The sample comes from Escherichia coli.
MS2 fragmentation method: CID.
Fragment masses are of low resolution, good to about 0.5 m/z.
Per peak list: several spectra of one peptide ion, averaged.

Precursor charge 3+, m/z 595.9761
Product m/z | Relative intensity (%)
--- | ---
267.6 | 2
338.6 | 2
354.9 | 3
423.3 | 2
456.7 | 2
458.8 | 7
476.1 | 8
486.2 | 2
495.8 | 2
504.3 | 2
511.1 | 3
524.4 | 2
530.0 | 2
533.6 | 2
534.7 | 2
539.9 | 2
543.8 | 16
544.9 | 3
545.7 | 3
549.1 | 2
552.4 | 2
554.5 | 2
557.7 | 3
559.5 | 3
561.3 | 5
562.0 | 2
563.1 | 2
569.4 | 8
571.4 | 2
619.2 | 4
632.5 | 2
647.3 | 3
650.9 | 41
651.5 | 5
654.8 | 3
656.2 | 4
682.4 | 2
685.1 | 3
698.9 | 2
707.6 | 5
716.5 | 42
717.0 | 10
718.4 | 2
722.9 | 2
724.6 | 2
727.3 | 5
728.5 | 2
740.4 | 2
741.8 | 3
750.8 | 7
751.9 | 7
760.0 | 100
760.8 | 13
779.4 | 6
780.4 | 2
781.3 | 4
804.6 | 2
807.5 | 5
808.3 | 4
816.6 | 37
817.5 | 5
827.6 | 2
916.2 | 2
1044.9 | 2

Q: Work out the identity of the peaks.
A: y14²⁺ = 760.0 | y13²⁺ = 716.5 | y12²⁺ = 650.9 | y15²⁺ = 816.6 | y10²⁺ = 543.8 | y4 = 476.1 | y8²⁺ = 458.8 | y7 = 779.4 | b10²⁺ = 504.3 | b5 = 486.2 | y8 = 916.2 | y7 M+1 = 780.4

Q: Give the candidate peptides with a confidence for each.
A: GPLSMTLGIHGFVPM[Oxidation]GR
Chance of being right: 99%
Other possibilities: nothing close